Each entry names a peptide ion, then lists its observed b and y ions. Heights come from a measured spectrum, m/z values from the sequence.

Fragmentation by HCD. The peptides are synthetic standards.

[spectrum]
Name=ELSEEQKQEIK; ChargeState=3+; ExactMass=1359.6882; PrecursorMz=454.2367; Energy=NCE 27
MZ & Rel. Int. & ion \\
972.46 & 2.0 & b8 \\
902.49 & 3.0 & y7 \\
773.45 & 2.0 & y6 \\
645.39 & 3.0 & y5 \\
616.33 & 4.0 & y10++ \\
559.79 & 100.0 & y9++ \\
517.30 & 5.0 & y4 \\
516.27 & 15.0 & y8++ \\
451.75 & 10.0 & y7++ \\
389.24 & 2.0 & y3 \\
387.23 & 3.0 & y6++ \\
323.20 & 2.0 & y5++ \\
260.20 & 10.0 & y2 \\
243.13 & 1.0 & b2 \\
147.11 & 7.0 & y1 \\

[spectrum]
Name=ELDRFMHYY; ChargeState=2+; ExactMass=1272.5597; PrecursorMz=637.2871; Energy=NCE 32
MZ & Rel. Int. & ion \\
1092.49 & 1.0 & b8 \\
1031.44 & 7.0 & y7 \\
929.43 & 76.0 & b7 \\
916.41 & 2.0 & y6 \\
792.37 & 100.0 & b6 \\
760.31 & 1.0 & y5 \\
661.33 & 13.0 & b5 \\
613.24 & 1.0 & y4 \\
572.77 & 2.0 & y8++ \\
546.75 & 18.0 & b8++ \\
514.26 & 9.0 & b4 \\
482.20 & 11.0 & y3 \\
465.22 & 61.0 & b7++ \\
458.71 & 3.0 & y6++ \\
345.14 & 31.0 & y2 \\
243.13 & 1.0 & b2 \\
182.08 & 12.0 & y1 \\

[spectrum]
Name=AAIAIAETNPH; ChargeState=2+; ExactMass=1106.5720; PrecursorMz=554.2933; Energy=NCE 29
MZ & Rel. Int. & ion \\
965.51 & 4.0 & y9 \\
852.42 & 50.0 & y8 \\
781.38 & 54.0 & y7 \\
668.30 & 100.0 & y6 \\
597.26 & 28.0 & y5 \\
511.32 & 3.0 & b6 \\
483.26 & 4.0 & y9++ \\
468.22 & 19.0 & y4 \\
440.29 & 10.0 & b5 \\
426.71 & 1.0 & y8++ \\
391.20 & 7.0 & y7++ \\
367.17 & 8.0 & y3 \\
327.20 & 82.0 & b4 \\
256.17 & 74.0 & b3 \\
253.13 & 58.0 & y2 \\
156.08 & 13.0 & y1 \\
143.08 & 9.0 & b2 \\